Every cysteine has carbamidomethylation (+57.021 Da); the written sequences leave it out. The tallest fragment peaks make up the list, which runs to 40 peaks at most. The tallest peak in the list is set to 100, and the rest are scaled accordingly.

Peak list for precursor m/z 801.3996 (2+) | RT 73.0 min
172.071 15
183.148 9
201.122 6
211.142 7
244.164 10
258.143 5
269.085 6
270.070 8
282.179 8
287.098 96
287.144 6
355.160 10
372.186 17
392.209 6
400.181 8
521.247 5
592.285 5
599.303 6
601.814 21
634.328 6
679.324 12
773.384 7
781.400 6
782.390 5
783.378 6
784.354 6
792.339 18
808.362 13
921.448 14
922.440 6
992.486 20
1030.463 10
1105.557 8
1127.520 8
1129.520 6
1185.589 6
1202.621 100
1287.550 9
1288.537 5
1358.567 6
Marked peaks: 592.285 is y5, 679.324 is y6, 808.362 is y7, 921.448 is y8, 992.486 is y9, 1202.621 is y11, 601.814 is y11++, 172.071 is b2, 287.098 is b3, 400.181 is b4, 258.143 is y2-H2O, 1185.589 is y11-NH3, 269.085 is b3-H2O, 270.070 is b3-NH3, 372.186 is a4, 183.148 is IP-CO internal, 211.142 is IP internal, 282.179 is PLA internal
Sequences that fit:
1. GNDIPLALESTNTEK, 0.99
Mass error: -6.1 ppm; Share of listed intensity explained: 69%; Backbone bonds with an ion: 8 of 14; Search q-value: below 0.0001

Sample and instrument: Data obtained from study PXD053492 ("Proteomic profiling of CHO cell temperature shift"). Sampled organism(s): Cricetulus griseus. The sample: strain: CHO-K1 (monoclonal antibody producing); material: cells; medium: SFM-II; treatment: temperature shift to 31 °C. The proteins were cleaved with trypsin. Spectra were recorded on Orbitrap Eclipse using HCD fragmentation.